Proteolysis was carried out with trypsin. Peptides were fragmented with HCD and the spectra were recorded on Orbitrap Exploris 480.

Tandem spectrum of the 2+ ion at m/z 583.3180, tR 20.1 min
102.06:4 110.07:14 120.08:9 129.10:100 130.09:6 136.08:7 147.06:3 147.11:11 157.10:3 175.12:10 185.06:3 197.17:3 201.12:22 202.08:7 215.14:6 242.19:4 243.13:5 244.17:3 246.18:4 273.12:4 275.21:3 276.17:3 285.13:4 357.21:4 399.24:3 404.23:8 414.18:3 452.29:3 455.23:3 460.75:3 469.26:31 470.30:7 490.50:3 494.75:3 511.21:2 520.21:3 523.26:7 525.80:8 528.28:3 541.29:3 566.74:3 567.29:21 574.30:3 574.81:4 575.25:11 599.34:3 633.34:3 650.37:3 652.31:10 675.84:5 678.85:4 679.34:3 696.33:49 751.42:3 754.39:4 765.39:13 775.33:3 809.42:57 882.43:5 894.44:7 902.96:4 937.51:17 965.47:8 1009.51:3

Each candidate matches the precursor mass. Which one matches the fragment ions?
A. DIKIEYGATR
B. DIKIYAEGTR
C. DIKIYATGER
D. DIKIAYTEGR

A. Looking at matched b and y ions, we get 12 for A, 9 for B, 8 for C and 8 for D.

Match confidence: 99%
Peaks accounted for:
m/z 175.12: y(1)
m/z 276.17: y(2)
m/z 404.23: y(4)
m/z 567.29: y(5)
m/z 696.33: y(6)
m/z 809.42: y(7)
m/z 937.51: y(8)
m/z 469.26: y(8)²⁺
m/z 525.80: y(9)²⁺
m/z 357.21: b(3)
m/z 470.30: b(4)
m/z 599.34: b(5)
m/z 460.75: y(8)-NH3²⁺
m/z 452.29: b(4)-H2O
m/z 201.12: a(2)
m/z 215.14: IE-CO internal
m/z 242.19: IK internal
m/z 243.13: IE internal
m/z 102.06: E immonium
m/z 136.08: Y immonium